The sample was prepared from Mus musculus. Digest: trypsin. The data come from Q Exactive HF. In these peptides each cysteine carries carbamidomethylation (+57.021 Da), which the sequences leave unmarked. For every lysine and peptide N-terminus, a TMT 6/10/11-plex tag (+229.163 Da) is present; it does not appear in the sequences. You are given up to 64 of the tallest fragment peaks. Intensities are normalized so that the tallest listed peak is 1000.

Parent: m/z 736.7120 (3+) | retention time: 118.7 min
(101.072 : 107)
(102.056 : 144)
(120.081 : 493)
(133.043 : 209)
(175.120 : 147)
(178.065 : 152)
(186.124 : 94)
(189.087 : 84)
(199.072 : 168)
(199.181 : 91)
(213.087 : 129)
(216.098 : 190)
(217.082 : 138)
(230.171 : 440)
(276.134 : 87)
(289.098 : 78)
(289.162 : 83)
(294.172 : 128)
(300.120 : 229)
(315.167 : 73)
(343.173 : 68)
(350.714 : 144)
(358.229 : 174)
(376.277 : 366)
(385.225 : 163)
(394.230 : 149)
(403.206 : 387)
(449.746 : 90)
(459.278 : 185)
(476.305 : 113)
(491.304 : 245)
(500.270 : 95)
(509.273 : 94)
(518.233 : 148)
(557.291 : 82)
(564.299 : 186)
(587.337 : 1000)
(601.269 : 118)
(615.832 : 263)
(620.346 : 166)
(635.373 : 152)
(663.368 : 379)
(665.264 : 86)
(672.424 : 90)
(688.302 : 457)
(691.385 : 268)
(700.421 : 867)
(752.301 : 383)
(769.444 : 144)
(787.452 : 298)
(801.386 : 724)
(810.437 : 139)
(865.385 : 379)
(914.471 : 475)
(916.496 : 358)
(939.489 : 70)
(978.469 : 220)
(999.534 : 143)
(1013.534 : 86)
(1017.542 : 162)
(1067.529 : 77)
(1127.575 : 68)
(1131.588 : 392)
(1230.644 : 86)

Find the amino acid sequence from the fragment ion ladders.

Precursor: m/z 736.7120; charge: 3+; neutral mass: 2207.114 Da.

y series, reading in from the C-terminus, initial value water plus a proton (19.018):
y1 175.120: +156.102 = R
y2 289.162: +114.042 = N
y3 403.206: +114.044 = N
y4 518.233: +115.027 = D
y5 665.264: +147.031 = M(+15.99)
y6 752.301: +87.037 = S
y7 865.385: +113.084 = L/I
y8 978.469: +113.084 = L/I
From the last y ion to the intact peptide (MH+): 1229.65 = a gap of unknown composition

b fragments, read from the N-terminus, starting with one proton (1.007):
b1 358.229: +357.222 = Q with the terminal +229.16
b2 459.278: +101.049 = T
b3 587.337: +128.059 = Q
b4 700.421: +113.084 = L/I
b5 787.452: +87.031 = S
b6 916.496: +129.044 = E
b7 1017.542: +101.046 = T
b8 1131.588: +114.046 = N

Given the precursor mass, the b ion at 1131.588 and the y ion at 978.469 break bonds that are 99.07 apart: V

It matches QTQISETNVILSM[Oxidation]DNNR, which is 2207.106 Da by calculation. These steps cannot tell L from I.

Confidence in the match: 99%
Peak annotations:
101.072  imm. Q
102.056  imm. E
175.120  y1
189.087  int(SE-CO)
199.072  int(SE-H2O)
216.098  int(TN)
217.082  int(SE)
230.171  tag ion
289.162  y2
315.167  int(TNV)
358.229  b1
403.206  y3
459.278  b2
518.233  y4
587.337  b3
601.269  y5-CH4SO
665.264  y5
672.424  a4
688.302  y6-CH4SO
700.421  b4
752.301  y6
769.444  b5-H2O
787.452  b5
801.386  y7-CH4SO
865.385  y7
914.471  y8-CH4SO
916.496  b6
978.469  y8
999.534  b7-H2O
1013.534  y9-CH4SO
1017.542  b7
1131.588  b8